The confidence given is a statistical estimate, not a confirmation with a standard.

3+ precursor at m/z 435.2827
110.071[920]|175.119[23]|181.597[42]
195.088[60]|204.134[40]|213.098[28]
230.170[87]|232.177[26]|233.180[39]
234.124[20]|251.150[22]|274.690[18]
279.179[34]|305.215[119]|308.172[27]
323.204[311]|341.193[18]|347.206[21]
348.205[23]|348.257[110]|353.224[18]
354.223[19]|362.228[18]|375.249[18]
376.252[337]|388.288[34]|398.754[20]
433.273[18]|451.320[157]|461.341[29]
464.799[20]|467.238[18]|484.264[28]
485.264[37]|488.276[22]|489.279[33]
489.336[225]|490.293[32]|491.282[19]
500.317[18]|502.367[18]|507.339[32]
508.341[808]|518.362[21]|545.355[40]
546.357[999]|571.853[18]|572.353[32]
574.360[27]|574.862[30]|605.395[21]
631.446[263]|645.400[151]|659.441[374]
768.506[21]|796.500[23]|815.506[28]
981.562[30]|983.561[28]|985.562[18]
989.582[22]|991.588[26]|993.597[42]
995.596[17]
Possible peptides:
  [+304.2071]-ALGLHGK[+304.2071], 0.99
Modifications: a TMTpro tag on the N-terminus and a TMTpro tag on K7
Mass error: -0.5 ppm
Backbone bonds with an ion: 6 of 6
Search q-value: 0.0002
From protein: ATP-binding cassette sub-family D member 3 (Abcd3, P55096)
Protein's organism: Mus musculus
Peak labels: {"110.071": "imm(H)", "195.088": "int. HG", "251.150": "int. LH", "305.215": "whole tag", "308.172": "int. GLH", "323.204": "y3^2", "348.257": "a1", "376.252": "b1", "398.754": "b5^2", "451.320": "y1", "461.341": "a2", "464.799": "y6^2", "489.336": "b2", "508.341": "y2", "518.362": "a3", "546.357": "b3", "631.446": "a4", "645.400": "y3", "659.441": "b4", "768.506": "a5", "796.500": "b5", "815.506": "y5"}

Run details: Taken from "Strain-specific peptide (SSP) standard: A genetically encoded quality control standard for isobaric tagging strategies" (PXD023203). Organism: Mus musculus. Sample conditions: material: liver; mixed channels: liver from 8 mouse strains (129S1/SvImJ, A/J, C57BL/6J, CAST/EiJ, NOD/ShiLtJ, NZO/HlLtJ, PWK/PhJ, WSB/EiJ). Digestion protease: trypsin. Which instrument and fragmentation? Orbitrap Eclipse and HCD.